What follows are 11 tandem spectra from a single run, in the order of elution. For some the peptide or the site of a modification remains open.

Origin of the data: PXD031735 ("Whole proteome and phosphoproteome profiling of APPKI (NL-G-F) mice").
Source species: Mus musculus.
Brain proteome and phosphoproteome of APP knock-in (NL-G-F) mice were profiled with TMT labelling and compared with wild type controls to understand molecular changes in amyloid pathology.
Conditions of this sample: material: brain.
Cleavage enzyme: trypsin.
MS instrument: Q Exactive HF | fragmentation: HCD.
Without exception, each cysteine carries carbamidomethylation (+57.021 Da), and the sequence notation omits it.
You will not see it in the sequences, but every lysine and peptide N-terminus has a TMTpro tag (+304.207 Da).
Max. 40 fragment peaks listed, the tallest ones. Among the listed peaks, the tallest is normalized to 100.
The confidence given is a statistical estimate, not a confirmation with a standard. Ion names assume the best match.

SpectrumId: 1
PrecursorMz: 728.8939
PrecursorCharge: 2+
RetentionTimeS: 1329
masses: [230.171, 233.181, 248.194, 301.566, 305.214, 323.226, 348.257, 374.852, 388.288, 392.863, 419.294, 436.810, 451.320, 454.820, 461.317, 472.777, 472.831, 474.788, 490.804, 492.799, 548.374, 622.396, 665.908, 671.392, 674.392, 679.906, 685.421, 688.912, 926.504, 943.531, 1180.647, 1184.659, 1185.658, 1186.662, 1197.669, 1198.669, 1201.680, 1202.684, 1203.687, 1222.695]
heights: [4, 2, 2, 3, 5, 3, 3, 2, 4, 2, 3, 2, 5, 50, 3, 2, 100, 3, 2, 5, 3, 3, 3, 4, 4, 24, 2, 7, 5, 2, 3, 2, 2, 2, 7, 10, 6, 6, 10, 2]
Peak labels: whole tag = 305.214; y1 = 451.320; b1 = 461.317; b4-H3PO4 = 674.392; prec-H3PO4(2+) = 679.906; y3 = 685.421
Ranked matches:
- RS[Phospho]GSFSK: possible
- RSGS[Phospho]FSK: possible
Too few site-determining ions to place the modification firmly.

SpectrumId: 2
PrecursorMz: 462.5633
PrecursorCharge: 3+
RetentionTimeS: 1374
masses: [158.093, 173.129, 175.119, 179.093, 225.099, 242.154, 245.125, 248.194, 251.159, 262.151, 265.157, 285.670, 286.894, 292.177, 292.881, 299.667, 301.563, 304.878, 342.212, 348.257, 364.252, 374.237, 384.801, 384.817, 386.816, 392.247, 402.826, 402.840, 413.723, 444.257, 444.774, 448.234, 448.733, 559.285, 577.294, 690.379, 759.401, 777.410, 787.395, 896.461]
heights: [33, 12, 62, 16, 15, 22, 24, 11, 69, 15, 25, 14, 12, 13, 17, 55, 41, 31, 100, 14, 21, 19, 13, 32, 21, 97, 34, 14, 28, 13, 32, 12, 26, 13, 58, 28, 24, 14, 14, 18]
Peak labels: y1-NH3 = 158.093; y1 = 175.119; y2-NH3 = 245.125; y2 = 262.151; b2(2+) = 265.157; b3-H3PO4(2+) = 299.667; a1 = 364.252; b1 = 392.247; b5-H3PO4(2+) = 413.723; y4-H2O = 444.257; y8-H3PO4(2+) = 448.733; y5-H2O = 559.285; y5 = 577.294; y6 = 690.379; y7-H3PO4 = 759.401; y8-H3PO4 = 896.461
Ranked matches:
- SHS[Phospho]LDSLSR: confident

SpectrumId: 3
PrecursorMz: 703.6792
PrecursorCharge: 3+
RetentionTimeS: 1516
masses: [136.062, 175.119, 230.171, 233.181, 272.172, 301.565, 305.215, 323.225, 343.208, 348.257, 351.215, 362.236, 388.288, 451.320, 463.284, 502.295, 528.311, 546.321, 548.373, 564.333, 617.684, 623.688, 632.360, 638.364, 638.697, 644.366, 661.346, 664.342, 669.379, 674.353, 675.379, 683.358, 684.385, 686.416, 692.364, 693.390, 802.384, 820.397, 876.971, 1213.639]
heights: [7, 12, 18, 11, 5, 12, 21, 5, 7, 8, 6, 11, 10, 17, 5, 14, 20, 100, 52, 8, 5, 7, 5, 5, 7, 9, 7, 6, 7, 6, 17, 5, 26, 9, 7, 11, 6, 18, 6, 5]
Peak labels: whole tag = 305.215; PPR internal = 351.215; b1 = 362.236; y1 = 451.320; b2 = 463.284; b3-H3PO4 = 546.321; y2 = 548.373; PPRSPE internal = 664.342; y10-H3PO4(2+) = 684.385; b5-H2O = 820.397
Ranked matches:
- GTT[Phospho]PPRSPESS[Phospho]PK: unlikely
- GTTPPRS[Phospho]PESS[Phospho]PK: unlikely
- GTT[Phospho]PPRS[Phospho]PESSPK: unlikely
- GTTPPRSPES[Phospho]S[Phospho]PK: unlikely
Too few site-determining ions to place the modification firmly.

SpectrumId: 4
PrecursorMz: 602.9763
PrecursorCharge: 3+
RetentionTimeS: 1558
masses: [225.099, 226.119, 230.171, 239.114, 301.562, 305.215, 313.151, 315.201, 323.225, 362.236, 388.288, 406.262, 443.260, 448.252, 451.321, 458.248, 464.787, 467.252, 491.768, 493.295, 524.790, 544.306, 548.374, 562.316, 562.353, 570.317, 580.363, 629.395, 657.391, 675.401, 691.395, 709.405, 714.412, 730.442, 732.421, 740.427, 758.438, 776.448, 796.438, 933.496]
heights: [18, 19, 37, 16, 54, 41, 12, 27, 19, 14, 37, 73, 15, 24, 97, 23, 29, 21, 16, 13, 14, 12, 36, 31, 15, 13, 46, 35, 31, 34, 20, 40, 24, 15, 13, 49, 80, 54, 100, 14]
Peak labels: HS internal = 225.099; TH internal = 239.114; whole tag = 305.215; b1 = 406.262; y1 = 451.321; y5-H2O(2+) = 458.248; y5(2+) = 467.252; b2 = 493.295; b3-H3PO4 = 562.316; y2-H2O = 562.353; prec-H3PO4(3+) = 570.317; y2 = 580.363; b4-H3PO4 = 675.401; y3-H2O = 691.395; y3 = 709.405; b5-H3PO4 = 776.448; y4 = 796.438; y5 = 933.496
Ranked matches:
- TSS[Phospho]LTHSEEK: probable
- TSSLT[Phospho]HSEEK: unlikely
Too few site-determining ions to place the modification firmly.

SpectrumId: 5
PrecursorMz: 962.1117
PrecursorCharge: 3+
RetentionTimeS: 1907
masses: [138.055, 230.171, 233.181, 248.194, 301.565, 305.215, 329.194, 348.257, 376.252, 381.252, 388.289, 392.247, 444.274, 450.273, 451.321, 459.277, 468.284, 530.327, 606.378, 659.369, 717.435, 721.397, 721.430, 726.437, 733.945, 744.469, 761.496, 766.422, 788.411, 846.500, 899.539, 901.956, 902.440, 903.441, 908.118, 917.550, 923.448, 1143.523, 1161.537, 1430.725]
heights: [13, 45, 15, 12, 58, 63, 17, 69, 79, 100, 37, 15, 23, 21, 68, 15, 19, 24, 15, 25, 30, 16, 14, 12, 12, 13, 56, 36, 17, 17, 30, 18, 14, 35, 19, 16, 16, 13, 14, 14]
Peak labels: whole tag = 305.215; a1 = 348.257; b1 = 376.252; y4(2+) = 381.252; y1 = 451.321; y6-H3PO4(2+) = 459.277; b3-CH4SO = 530.327; b4-CH4SO = 659.369; y4-NH3 = 744.469; y4 = 761.496; b5-CH4SO = 788.411; b6-CH4SO = 903.441; y6-H3PO4 = 917.550; b9-CH4SO = 1161.537
Ranked matches:
- AM[Oxidation]AEEDNGSIGEETDSS[Phospho]PGRK: likely
- AM[Oxidation]AEEDNGSIGEETDS[Phospho]SPGRK: unlikely
Too few site-determining ions to place the modification firmly.

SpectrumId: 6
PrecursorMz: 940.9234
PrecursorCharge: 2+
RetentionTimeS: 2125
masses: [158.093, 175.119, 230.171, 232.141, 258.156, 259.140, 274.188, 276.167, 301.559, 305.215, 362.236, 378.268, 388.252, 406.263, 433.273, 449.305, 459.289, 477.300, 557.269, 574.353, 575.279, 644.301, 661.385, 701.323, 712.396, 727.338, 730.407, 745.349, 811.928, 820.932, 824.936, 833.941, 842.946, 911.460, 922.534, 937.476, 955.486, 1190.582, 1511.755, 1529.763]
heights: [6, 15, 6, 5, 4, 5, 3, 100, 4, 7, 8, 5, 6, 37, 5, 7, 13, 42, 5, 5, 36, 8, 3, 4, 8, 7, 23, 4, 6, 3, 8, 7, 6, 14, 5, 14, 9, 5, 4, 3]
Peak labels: y1-NH3 = 158.093; y1 = 175.119; y2-H2O = 258.156; y2-NH3 = 259.140; y2 = 276.167; whole tag = 305.215; a1 = 378.268; b1 = 406.263; a2 = 449.305; b2-H2O = 459.289; b2 = 477.300; y5-H2O = 557.269; b3 = 574.353; y5 = 575.279; y6-H3PO4 = 644.301; b4 = 661.385; b5-H3PO4 = 730.407; y7-H3PO4 = 745.349; y9-H3PO4 = 955.486
Ranked matches:
- TAPSS[Phospho]PLTS[Phospho]PSDTR: probable

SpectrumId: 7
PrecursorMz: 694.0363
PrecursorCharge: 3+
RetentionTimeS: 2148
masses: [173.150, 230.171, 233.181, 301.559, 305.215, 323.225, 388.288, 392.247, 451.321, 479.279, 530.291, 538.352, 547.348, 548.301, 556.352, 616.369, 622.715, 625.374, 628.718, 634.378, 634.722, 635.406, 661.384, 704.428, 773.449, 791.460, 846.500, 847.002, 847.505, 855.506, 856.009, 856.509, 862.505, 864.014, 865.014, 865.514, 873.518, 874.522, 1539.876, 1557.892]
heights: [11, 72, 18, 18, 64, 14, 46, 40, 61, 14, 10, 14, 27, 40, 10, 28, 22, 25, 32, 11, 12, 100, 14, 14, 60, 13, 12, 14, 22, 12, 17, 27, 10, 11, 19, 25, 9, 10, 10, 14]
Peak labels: whole tag = 305.215; b1 = 392.247; y1 = 451.321; b2 = 479.279; y2 = 538.352; b5-H3PO4(2+) = 547.348; b3-H3PO4 = 548.301; y3 = 635.406; y4-H3PO4 = 704.428; y5-H3PO4 = 791.460
Ranked matches:
- SSS[Phospho]LKSS[Phospho]PSK: likely
- SSSLKS[Phospho]S[Phospho]PSK: unlikely
Too few site-determining ions to place the modification firmly.

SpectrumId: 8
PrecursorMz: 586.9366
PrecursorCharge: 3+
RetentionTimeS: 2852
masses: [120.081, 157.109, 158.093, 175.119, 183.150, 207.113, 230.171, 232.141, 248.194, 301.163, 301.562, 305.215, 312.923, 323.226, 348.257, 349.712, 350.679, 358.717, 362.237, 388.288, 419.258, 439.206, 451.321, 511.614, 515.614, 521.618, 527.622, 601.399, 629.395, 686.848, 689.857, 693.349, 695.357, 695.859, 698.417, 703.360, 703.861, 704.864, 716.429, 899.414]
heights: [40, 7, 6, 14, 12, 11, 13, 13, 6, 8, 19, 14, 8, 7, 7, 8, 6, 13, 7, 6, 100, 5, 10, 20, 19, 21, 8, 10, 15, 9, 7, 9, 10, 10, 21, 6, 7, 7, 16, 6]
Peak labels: immonium F = 120.081; y1-H2O = 157.109; y1-NH3 = 158.093; y1 = 175.119; y2 = 232.141; y3-H3PO4 = 301.163; whole tag = 305.215; b1 = 362.237; b2 = 419.258; a4 = 601.399; b4 = 629.395; b5-H2O = 698.417; b5 = 716.429
Ranked matches:
- GGPISFS[Phospho]SSRS[Phospho]GR: unlikely
- GGPISFSS[Phospho]SRS[Phospho]GR: unlikely
- GGPISFSSS[Phospho]RS[Phospho]GR: unlikely
- GGPISFS[Phospho]S[Phospho]SRSGR: unlikely
Too few site-determining ions to place the modification firmly.

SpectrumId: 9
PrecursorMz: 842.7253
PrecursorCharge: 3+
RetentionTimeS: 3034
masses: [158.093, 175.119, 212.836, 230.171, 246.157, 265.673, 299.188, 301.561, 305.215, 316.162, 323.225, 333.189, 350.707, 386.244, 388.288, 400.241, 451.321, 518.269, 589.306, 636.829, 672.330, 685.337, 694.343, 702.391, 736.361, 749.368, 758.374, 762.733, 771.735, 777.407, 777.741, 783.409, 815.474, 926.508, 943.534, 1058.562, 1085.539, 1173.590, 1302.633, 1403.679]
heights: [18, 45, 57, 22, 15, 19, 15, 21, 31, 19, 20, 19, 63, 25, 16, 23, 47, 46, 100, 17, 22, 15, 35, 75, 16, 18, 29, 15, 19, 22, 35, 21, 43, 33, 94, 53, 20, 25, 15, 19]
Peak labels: y1-NH3 = 158.093; y1 = 175.119; y2 = 246.157; b2-H3PO4(2+) = 265.673; whole tag = 305.215; y3-NH3 = 316.162; y3 = 333.189; y5 = 518.269; y6 = 589.306; y7 = 702.391; y8 = 815.474; y9-NH3 = 926.508; y9 = 943.534; y10 = 1058.562; y11 = 1173.590; y12 = 1302.633; y13 = 1403.679
Ranked matches:
- S[Phospho]RTS[Phospho]VQTEDDQLIAGQSAR: possible
- S[Phospho]RT[Phospho]SVQTEDDQLIAGQSAR: unlikely
- SRT[Phospho]S[Phospho]VQTEDDQLIAGQSAR: unlikely
Too few site-determining ions to place the modification firmly.

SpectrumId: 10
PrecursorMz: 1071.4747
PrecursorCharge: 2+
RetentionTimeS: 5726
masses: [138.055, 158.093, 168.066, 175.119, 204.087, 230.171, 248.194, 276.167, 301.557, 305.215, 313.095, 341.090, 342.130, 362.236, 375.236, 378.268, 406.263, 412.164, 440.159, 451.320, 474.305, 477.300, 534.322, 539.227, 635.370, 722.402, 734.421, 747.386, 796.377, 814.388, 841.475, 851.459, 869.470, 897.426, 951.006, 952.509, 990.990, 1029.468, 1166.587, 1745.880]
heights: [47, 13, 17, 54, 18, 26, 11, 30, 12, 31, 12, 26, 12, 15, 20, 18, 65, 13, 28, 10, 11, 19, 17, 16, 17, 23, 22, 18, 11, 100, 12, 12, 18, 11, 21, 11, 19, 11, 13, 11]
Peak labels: y1-NH3 = 158.093; y1 = 175.119; y2 = 276.167; whole tag = 305.215; PY[Phospho]-CO internal = 313.095; PY[Phospho] internal = 341.090; y3 = 375.236; a1 = 378.268; b1 = 406.263; PY[Phospho]V internal = 440.159; y4 = 474.305; b2 = 477.300; b3 = 534.322; PY[Phospho]VV internal = 539.227; b4 = 635.370; b5 = 722.402; y6-H2O = 796.377; y6 = 814.388; a6 = 841.475; b6-H2O = 851.459; b6 = 869.470; y7-H3PO4 = 897.426; b7-CH4SO = 952.509
Ranked matches:
- TAGTSFM[Oxidation]MT[Phospho]PY[Phospho]VVTR: possible
- TAGTSFMM[Oxidation]T[Phospho]PY[Phospho]VVTR: unlikely
Too few site-determining ions to place the modification firmly.

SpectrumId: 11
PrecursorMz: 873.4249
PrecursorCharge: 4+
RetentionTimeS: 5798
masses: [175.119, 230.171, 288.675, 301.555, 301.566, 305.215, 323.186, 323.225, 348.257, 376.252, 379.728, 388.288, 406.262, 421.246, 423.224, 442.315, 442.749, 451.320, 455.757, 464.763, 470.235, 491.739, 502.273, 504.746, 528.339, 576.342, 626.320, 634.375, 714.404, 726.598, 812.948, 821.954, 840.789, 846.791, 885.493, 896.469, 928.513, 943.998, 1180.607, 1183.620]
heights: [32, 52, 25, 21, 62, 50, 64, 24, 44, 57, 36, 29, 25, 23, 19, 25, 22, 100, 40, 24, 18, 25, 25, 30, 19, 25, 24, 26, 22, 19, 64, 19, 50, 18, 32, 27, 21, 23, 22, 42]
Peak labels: b2(2+) = 288.675; whole tag = 305.215; b3-H3PO4(2+) = 323.186; b4-H3PO4(2+) = 379.728; y2(2+) = 442.315; y1 = 451.320; b5-H3PO4(2+) = 470.235; y4(2+) = 528.339; b2 = 576.342; y8(2+) = 714.404
Ranked matches:
- RDS[Phospho]LT[Phospho]SPEDELGAEVGDEAGDKK: possible
- RDS[Phospho]LTS[Phospho]PEDELGAEVGDEAGDKK: possible
Too few site-determining ions to place the modification firmly.